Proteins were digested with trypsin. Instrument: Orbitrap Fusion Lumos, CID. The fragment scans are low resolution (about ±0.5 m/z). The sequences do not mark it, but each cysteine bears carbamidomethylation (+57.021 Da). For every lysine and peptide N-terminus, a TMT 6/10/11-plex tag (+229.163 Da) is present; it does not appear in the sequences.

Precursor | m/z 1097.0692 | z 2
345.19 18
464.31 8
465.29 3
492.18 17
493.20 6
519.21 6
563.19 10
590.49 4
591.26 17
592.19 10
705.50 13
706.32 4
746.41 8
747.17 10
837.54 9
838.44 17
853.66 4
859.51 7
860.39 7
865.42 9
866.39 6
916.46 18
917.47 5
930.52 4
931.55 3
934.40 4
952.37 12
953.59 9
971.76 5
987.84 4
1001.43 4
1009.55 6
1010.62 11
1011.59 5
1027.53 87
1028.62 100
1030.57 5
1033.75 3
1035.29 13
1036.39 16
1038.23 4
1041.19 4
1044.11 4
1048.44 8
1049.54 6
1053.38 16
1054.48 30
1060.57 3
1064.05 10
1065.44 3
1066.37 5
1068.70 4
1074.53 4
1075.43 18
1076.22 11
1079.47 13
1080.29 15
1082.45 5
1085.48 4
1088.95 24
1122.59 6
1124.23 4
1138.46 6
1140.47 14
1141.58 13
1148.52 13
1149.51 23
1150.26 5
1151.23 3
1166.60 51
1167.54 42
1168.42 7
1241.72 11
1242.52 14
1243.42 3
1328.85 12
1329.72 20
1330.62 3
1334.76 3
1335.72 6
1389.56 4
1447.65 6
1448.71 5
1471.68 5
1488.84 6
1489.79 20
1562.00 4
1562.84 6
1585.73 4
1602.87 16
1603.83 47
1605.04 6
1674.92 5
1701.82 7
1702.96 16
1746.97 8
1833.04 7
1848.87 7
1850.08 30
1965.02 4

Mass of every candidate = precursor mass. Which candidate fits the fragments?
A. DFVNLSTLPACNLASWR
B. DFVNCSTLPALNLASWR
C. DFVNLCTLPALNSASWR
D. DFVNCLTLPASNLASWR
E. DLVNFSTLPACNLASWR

Candidate B. b and y ions matched: 15 for A, 26 for B, 13 for C, 18 for D and 9 for E.

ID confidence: 0.99
Peak labels: b1+ = 345.19 | a2+ = 464.31 | b2+ = 492.18 | b2+ isotope = 493.20 | y4+ = 519.21 | a3+ = 563.19 | b3+ = 591.26 | b4+ = 705.50 | b4+ isotope = 706.32 | y6+ = 746.41 | a5+ = 837.54 | y7+ = 859.51 | b5+ = 865.42 | b5+ isotope = 866.39 | y8+ = 930.52 | b6-H2O+ = 934.40 | b6+ = 952.37 | y9-H2O+ = 1009.55 | y9-NH3+ = 1010.62 | y9-NH3+ isotope = 1011.59 | y9+ = 1027.53 | b7-H2O+ = 1035.29 | b7-NH3+ = 1036.39 | b7+ = 1053.38 | y10-H2O+ = 1122.59 | y10+ = 1140.47 | b8-H2O+ = 1148.52 | b8-NH3+ = 1149.51 | b8+ = 1166.60 | b8+ isotope = 1167.54 | y11+ = 1241.72 | y12+ = 1328.85 | b10+ = 1334.76 | b11+ = 1447.65 | b11+ isotope = 1448.71 | y13-NH3+ = 1471.68 | y13+ = 1488.84 | y14-NH3+ = 1585.73 | y14+ = 1602.87 | b13+ = 1674.92 | y15+ = 1701.82 | b15+ = 1833.04 | y16+ = 1848.87